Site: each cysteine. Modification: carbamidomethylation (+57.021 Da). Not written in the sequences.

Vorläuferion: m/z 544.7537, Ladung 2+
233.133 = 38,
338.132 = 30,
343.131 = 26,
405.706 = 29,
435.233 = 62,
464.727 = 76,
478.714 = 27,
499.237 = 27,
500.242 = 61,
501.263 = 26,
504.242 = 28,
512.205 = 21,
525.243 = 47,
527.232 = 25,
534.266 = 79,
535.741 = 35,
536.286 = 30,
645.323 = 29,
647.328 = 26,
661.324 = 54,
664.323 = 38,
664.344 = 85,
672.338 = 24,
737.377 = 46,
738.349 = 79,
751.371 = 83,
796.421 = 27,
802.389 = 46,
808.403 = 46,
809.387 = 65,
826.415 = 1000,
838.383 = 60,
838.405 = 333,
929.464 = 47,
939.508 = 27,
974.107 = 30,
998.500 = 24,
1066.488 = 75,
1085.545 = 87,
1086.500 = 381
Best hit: SYSSQTPYR
Confidence: 99%
Chemical formula: C47H69N13O17 | Mass error: -0.5 ppm | Matched intensity: 19% | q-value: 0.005 | Neutral mass: 1087.493 Da | Stretches of unproven order: S1-Y2, P7-R9
Fragment annotation:
- 435.23: y3
- 536.29: y4
- 664.34: y5
- 751.37: y6
- 838.41: y7
- 338.13: b3
- 535.74: precursor-H2O 2+

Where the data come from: Enzyme used for proteolysis: trypsin. The mass spectrometer used for acquisition was timsTOF HT.